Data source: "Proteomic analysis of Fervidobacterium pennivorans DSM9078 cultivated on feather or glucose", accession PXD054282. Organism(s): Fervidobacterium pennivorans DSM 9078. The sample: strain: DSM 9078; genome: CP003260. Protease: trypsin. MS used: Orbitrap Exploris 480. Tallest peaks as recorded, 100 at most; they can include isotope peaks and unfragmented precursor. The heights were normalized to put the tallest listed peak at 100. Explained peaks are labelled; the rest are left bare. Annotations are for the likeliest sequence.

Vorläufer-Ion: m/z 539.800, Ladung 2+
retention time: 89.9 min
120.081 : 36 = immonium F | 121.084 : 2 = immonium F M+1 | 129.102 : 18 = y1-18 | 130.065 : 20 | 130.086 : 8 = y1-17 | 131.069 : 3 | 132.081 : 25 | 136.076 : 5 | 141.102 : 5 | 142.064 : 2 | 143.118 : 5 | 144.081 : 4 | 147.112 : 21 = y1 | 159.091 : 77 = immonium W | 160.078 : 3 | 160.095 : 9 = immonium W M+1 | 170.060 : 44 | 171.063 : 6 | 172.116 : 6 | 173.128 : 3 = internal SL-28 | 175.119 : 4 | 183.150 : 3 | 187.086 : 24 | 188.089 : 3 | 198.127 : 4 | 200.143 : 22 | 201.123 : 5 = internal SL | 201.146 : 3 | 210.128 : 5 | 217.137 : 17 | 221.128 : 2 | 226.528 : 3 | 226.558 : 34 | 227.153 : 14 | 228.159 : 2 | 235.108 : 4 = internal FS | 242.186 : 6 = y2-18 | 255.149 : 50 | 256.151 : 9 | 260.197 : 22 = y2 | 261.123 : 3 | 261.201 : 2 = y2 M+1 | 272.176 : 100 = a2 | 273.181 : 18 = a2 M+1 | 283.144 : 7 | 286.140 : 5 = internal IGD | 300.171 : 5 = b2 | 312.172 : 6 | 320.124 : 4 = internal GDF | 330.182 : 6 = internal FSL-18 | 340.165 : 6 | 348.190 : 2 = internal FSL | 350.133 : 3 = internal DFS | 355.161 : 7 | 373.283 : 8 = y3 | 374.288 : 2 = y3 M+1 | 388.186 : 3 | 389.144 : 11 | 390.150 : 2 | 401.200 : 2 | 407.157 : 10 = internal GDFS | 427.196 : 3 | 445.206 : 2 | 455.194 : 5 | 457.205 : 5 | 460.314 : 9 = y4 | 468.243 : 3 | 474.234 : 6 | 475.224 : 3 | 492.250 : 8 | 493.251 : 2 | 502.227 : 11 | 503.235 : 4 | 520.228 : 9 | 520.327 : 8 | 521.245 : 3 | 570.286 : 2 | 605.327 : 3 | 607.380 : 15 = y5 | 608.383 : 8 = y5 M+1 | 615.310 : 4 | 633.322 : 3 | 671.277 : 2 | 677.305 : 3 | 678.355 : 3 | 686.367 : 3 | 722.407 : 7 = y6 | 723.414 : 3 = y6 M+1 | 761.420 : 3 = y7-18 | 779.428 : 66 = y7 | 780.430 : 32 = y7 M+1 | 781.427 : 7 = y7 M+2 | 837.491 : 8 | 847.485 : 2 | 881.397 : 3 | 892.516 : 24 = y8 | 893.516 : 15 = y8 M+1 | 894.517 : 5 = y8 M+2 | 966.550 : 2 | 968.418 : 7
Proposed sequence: WIGDFSLLK (0.99)
Elemental formula: C53H79N11O13; Monoisotopic mass: 1077.5859 Da; Intensity explained: 54%; Bond coverage: 8 of 8; Taxon: Fervidobacterium pennivorans; Order not fixed by the main ion series: none